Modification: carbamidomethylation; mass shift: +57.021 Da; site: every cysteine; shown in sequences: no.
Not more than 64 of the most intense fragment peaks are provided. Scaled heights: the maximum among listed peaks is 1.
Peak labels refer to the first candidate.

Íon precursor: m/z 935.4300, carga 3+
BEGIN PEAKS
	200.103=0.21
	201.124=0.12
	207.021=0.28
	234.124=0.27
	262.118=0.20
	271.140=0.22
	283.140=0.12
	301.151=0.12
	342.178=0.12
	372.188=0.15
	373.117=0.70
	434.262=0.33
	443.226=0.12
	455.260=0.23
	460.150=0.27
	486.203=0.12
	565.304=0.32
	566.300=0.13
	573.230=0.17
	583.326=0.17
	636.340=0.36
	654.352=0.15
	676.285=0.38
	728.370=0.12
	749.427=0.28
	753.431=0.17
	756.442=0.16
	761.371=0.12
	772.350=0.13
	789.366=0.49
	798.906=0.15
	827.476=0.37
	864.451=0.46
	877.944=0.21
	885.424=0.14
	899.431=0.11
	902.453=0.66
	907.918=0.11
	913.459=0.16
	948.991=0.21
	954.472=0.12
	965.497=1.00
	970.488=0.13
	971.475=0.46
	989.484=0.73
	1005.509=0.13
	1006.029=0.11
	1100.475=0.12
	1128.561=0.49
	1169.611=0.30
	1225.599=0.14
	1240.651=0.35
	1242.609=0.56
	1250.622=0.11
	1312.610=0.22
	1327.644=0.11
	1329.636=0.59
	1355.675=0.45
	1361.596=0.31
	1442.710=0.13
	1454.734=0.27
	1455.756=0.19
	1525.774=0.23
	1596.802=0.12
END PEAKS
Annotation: 201.124 [int LS]; 234.124 [a2]; 262.118 [b2]; 373.117 [int PCD]; 434.262 [y4]; 460.150 [int SPCD]; 486.203 [int PCDL]; 565.304 [y5]; 573.230 [int PCDLS]; 636.340 [y6]; 676.285 [b5]; 749.427 [y7]; 761.371 [a6]; 772.350 [b6-NH3]; 789.366 [b6]; 864.451 [y8]; 885.424 [b7-NH3]; 902.453 [b7]; 907.918 [y16 2+]; 965.497 [y9]; 971.475 [b8-H2O]; 989.484 [b8]; 1128.561 [y10]; 1242.609 [y11]; 1312.610 [y12-NH3]; 1329.636 [y12]; 1361.596 [b11]; 1442.710 [y13]
Call: NFNYHILSPCDLSNYTDLAMSTVK picked at isotope +1 (0.90)
Mods: only the fixed ones | Formula: C123H187N31O40S2 | Calculated mass: 2802.2993 Da | Protein: Cleavage and polyadenylation specificity factor subunit 3 (CPSF3, Q9UKF6) | Organism: Homo sapiens | Measured neutral mass: 2803.268 Da (M+1 peak) | Order not fixed by the main ion series: N1-F2, N3-H5, P9-D11, S21-K24

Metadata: Organism of origin: Homo sapiens. Experimental condition: strain: OVISE; material: cultured cells; genotype: ARID1A mutant with tet-inducible wild-type ARID1A; treatment: vehicle (DMSO); time: 96 h; medium: RPMI 1640 with 10% fetal calf serum. The digesting enzyme was trypsin. Method used for fragmentation: HCD.